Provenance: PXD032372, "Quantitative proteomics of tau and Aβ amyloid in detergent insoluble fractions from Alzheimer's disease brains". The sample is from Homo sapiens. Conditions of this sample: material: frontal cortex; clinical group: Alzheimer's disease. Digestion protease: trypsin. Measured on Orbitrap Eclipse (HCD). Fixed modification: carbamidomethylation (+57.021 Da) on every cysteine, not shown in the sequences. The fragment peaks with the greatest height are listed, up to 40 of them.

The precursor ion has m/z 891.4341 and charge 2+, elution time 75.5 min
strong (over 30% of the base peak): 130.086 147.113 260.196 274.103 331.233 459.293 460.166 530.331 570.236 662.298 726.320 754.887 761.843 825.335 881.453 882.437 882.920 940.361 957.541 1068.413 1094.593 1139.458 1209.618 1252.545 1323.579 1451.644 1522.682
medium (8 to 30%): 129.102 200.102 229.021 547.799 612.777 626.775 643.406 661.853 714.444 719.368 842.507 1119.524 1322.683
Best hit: TGDADIDHDQALAQAIK
Probability correct: 0.99
Calculated monoisotopic mass: 1780.8592 Da; Bond coverage: 14 of 16; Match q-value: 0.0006; From protein: Band 4.1-like protein 3 (EPB41L3, Q9Y2J2); Precursor neutral mass: 1780.854 Da
Peaks accounted for: y1-H2O at 129.102; y1-NH3 at 130.086; y1 at 147.113; QA internal at 200.102; y2 at 260.196; b3 at 274.103; y3 at 331.233; y4 at 459.293; b5 at 460.166; y5 at 530.331; y10^2+ at 547.799; b11^2+ at 570.236; b12^2+ at 626.775; y6 at 643.406; y12^2+ at 661.853; b13^2+ at 662.298; y7 at 714.444; y13^2+ at 719.368; b14^2+ at 726.320; y14^2+ at 754.887; b15^2+ at 761.843; b8 at 825.335; y8 at 842.507; precursor-H2O^2+ at 882.437; precursor-NH3^2+ at 882.920; b9 at 940.361; y9 at 957.541; b10 at 1068.413; y10 at 1094.593; b11 at 1139.458; y11 at 1209.618; b12 at 1252.545; b13 at 1323.579; b14 at 1451.644; b15 at 1522.682